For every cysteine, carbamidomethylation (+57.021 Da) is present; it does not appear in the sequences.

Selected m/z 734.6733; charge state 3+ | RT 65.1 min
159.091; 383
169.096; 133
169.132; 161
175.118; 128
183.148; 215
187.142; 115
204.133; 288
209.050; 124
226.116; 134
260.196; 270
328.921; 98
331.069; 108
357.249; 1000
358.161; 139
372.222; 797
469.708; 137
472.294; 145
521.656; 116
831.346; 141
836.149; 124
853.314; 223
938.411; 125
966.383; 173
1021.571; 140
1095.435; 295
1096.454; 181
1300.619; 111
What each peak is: 260.196: y2, 357.249: y3, 853.314: b6, 966.383: b7, 1095.435: b8
Candidate sequences: {"YDERECLEQGM[Oxidation]TFAVPLK": "high"}
Modified residues: oxidation on M11
Calculated monoisotopic mass: 2201.0133 Da
Precursor mass error: -6.9 ppm
Cleavages seen: 5 of 17
Protein match: DNA-directed RNA polymerase subunit beta (rpoB, A0A0K2GAJ6)
Location: 84-101
Taxon: Nitrospira moscoviensis
Neutral mass: 2200.998 Da
Order not shown by the fragments: Y1-C6, Q9-V15, L17-K18

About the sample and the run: Source organism: Nitrospira moscoviensis. Conditions of this sample: run type: fraction series; strain: M-1; genome: NZ_CP011801.1; material: cells; medium: NOB mineral salts medium with nitrite; setting: membrane bioreactor, steady state; extract: soluble protein fraction, high pH reversed-phase fractionated; fraction: high pH fraction 5. Protease: trypsin. The mass spectrometer was Q Exactive.